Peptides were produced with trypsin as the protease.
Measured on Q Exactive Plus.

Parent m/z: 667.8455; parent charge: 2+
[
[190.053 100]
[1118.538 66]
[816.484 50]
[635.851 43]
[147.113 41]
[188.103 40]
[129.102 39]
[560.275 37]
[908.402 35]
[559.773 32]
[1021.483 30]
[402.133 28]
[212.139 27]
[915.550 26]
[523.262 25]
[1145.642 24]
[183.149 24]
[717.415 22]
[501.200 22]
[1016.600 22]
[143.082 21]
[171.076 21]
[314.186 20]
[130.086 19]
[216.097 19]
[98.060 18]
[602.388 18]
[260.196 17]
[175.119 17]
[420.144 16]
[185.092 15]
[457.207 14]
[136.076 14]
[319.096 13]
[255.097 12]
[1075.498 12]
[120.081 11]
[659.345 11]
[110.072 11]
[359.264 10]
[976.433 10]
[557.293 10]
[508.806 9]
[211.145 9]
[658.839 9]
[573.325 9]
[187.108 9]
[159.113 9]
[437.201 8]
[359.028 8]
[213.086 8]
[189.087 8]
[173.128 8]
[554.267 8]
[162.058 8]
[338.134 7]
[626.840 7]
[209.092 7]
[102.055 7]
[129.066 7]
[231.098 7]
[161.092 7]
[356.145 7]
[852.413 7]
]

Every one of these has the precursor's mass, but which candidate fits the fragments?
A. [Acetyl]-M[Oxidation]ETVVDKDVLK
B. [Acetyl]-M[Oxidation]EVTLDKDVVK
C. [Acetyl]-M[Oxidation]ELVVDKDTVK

A; [Acetyl]-M[Oxidation]ETVVDKDVLK.

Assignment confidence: very high
Fragment assignments: b1 (190.053), y7 (816.484), precursor-CH4SO^2 (635.851), y1 (147.113), y1-H2O (129.102), b3-H2O (402.133), y8 (915.550), y10 (1145.642), y6 (717.415), b4-H2O (501.200), y9 (1016.600), y1-NH3 (130.086), y5 (602.388), y2 (260.196), b3 (420.144), b2 (319.096), b2-CH4SO (255.097), b9 (1075.498), precursor-H2O^2+i (659.345), y3 (359.264), b8 (976.433), y9^2 (508.806), precursor-H2O^2 (658.839), y10^2 (573.325), int ET-H2O (213.086), a1 (162.058), imm(E) (102.055), int ET (231.098), b3-CH4SO (356.145)